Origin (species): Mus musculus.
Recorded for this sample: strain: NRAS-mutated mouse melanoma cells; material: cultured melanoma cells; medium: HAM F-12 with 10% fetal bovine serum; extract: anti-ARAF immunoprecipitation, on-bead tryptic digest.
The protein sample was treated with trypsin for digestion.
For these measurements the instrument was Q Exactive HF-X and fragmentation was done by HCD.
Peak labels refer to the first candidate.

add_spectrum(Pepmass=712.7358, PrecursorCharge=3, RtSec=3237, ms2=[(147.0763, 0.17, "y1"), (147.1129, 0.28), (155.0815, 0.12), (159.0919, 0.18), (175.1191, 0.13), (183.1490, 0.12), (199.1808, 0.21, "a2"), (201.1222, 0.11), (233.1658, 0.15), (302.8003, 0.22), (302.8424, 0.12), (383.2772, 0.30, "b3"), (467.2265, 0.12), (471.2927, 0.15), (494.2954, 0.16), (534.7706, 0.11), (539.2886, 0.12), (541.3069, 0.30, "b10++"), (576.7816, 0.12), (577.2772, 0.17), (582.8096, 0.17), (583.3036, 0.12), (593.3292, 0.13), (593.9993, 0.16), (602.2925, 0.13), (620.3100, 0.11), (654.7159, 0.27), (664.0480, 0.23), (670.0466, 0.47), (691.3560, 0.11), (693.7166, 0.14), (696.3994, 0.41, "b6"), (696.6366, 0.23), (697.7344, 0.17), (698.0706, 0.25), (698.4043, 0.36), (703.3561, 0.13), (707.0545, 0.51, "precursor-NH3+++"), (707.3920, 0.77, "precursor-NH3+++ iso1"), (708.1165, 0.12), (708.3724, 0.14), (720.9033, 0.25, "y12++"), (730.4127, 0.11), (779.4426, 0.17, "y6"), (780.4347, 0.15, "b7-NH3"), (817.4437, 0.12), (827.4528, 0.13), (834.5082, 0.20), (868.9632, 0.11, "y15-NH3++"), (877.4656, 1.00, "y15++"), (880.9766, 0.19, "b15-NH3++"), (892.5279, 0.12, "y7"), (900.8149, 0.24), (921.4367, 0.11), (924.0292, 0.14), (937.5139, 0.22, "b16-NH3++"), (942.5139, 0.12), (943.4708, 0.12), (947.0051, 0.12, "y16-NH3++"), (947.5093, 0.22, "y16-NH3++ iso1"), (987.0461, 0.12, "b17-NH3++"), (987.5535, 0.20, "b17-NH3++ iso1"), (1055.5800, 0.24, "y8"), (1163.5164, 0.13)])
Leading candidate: IIRPSETAGRYITYRLVQ [90%]
Mods: none | Formula: C96H158N28O27 | Calculated monoisotopic mass: 2135.1851 Da | Share of listed intensity explained: 44% | Bonds covered: 6 of 17 | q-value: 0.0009 | Protein match: DNA-directed RNA polymerases I, II, and III subunit RPABC1 (Polr2e, Q80UW8) | Protein positions: 193-210 | Taxon: Mus musculus | Measured neutral mass: 2135.186 Da | Residues whose order the peaks leave open: I1-R3, P4-E6, T7-R10, T13-V17